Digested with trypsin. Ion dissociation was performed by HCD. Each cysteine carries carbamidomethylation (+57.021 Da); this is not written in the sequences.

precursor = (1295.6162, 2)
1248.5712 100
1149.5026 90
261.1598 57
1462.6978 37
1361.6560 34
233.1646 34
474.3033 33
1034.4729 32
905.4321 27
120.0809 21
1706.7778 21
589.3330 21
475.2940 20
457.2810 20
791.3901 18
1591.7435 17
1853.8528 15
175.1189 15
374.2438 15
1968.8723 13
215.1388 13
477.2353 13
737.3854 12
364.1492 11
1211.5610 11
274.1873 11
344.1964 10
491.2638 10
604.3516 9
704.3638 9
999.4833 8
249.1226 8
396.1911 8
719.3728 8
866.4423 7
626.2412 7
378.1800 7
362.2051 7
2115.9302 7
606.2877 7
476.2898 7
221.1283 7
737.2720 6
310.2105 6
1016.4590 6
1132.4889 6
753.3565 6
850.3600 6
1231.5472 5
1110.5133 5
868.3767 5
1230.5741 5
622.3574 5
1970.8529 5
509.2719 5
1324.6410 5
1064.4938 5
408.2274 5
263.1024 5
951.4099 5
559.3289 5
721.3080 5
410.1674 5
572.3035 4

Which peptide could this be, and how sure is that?
FLLTFDFDETIVDENSDDSIVR
Probability correct: 0.99

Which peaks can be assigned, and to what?
120.08: imm F
175.12: y1
215.14: internal LT
221.13: internal TF-CO
233.16: a2
249.12: internal TF
261.16: b2
263.10: internal FD
274.19: y2
344.20: internal LTF-H2O
362.21: internal LTF
364.15: internal TFD
374.24: b3
457.28: b4-H2O
474.30: y4
475.29: b4
477.24: internal LTFD
572.30: y5-NH3
589.33: y5
604.35: b5-H2O
622.36: b5
704.36: y6
719.37: b6-H2O
737.39: b6
791.39: y7
866.44: b7-H2O
905.43: y8
999.48: b8
1016.46: y9-H2O
1034.47: y9
1110.51: b9-H2O
1149.50: y10
1211.56: b10-H2O
1231.55: y11-NH3
1248.57: y11
1324.64: b11-H2O
1361.66: y12
1462.70: y13
1591.74: y14
1706.78: y15
1853.85: y16
1968.87: y17
2115.93: y18